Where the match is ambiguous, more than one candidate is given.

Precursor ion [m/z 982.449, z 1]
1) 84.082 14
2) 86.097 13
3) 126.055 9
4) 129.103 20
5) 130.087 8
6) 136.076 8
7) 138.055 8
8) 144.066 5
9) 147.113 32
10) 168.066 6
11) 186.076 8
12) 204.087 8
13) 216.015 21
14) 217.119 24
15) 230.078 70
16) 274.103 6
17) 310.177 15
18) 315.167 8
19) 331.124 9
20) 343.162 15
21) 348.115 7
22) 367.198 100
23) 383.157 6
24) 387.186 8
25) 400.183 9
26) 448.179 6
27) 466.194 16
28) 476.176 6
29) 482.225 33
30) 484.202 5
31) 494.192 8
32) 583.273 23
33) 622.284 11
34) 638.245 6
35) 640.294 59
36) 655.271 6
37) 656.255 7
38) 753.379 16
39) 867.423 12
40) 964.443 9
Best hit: DNIGTDGYK 99%
PTMs: none
Calculated mass: 981.4403 Da
Cleavages seen: 8 of 8
Neutral mass: 981.442 Da
Order taken from the database: none
Annotated peaks:
immonium K-NH3: 84.082
immonium L/I: 86.097
y1-H2O: 129.103
immonium Y: 136.076
y1: 147.113
b2: 230.078
internal GTD: 274.103
y2: 310.177
a3: 315.167
internal GTDG: 331.124
b3: 343.162
y3: 367.198
b4-NH3: 383.157
internal IGTD: 387.186
b4: 400.183
y4: 482.225
b5-NH3: 484.202
y5: 583.273
y6-H2O: 622.284
y6: 640.294
b7-H2O: 655.271
b7-NH3: 656.255
y7: 753.379
y8: 867.423
parent-H2O: 964.443

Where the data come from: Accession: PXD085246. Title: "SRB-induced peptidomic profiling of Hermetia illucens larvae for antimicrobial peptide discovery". The specimen is from Hermetia illucens. Recorded for this sample: material: whole larvae; time: fifth-instar larvae, 24 h after challenge; treatment: untreated control; extract: 8 M urea lysate, ultrafiltration filtrate (peptides). The peptides went into the measurement without being digested by a protease. Which instrument and fragmentation? Q Exactive HF-X and HCD.